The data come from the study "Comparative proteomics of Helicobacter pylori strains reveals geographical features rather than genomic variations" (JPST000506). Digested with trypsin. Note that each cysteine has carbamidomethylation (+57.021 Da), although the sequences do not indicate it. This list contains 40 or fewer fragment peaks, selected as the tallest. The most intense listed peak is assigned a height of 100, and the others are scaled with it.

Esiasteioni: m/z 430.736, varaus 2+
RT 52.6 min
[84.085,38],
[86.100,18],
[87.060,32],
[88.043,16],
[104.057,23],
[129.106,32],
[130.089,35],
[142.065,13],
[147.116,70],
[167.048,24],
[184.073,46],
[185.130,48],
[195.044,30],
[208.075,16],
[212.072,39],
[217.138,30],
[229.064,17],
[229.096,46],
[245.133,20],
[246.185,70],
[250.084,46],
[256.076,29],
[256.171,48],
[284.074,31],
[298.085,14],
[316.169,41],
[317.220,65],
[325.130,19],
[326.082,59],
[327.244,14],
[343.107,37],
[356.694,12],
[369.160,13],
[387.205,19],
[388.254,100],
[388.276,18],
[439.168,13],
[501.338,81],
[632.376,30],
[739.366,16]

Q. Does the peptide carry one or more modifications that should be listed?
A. None.

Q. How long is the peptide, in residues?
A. The peptide is 8 residues long.

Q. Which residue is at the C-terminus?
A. Lysine, written K.

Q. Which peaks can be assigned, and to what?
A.
y2	246.185
y3	317.220
y4	388.254
y5	501.338
y6	632.376
b2	229.096
y1-NH3	130.089
b3-NH3	343.107
int. MLA	316.169
int. MLAA	387.205

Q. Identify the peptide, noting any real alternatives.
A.
1. NNMLAAVK, 0.99